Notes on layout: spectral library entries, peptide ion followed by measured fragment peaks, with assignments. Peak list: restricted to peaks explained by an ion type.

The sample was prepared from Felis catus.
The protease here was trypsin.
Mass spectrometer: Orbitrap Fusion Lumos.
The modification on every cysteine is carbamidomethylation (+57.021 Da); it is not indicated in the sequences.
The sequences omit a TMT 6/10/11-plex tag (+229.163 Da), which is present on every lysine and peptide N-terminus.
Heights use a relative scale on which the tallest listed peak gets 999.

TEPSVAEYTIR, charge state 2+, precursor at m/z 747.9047
136.075 (rel. int. 135) imm(Y)
158.092 (rel. int. 82) y1-NH3
175.118 (rel. int. 256) y1
230.169 (rel. int. 999) tag ion
303.221 (rel. int. 69) a1
331.217 (rel. int. 135) b1
432.265 (rel. int. 100) a2
460.259 (rel. int. 366) b2
552.313 (rel. int. 144) y4
725.400 (rel. int. 455) b5-H2O
738.897 (rel. int. 333) p-H2O++
743.412 (rel. int. 135) b5
814.440 (rel. int. 109) b6
943.490 (rel. int. 341) b7
1035.542 (rel. int. 623) y9
1106.554 (rel. int. 84) b8
1164.591 (rel. int. 213) y10
Est. probability: 99%

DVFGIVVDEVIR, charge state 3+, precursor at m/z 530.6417
120.080 (rel. int. 183) imm(F)
175.118 (rel. int. 113) y1
230.169 (rel. int. 280) tag ion
271.175 (rel. int. 50) y2-NH3
288.202 (rel. int. 79) y2
344.144 (rel. int. 70) VDE internal
345.196 (rel. int. 347) b1
387.270 (rel. int. 74) y3
444.264 (rel. int. 196) b2
516.313 (rel. int. 312) y4
591.330 (rel. int. 136) b3
631.339 (rel. int. 592) y5
648.354 (rel. int. 999) b4
730.407 (rel. int. 629) y6
733.442 (rel. int. 217) a5
761.437 (rel. int. 681) b5
829.471 (rel. int. 216) y7
860.506 (rel. int. 183) b6
Est. probability: 99%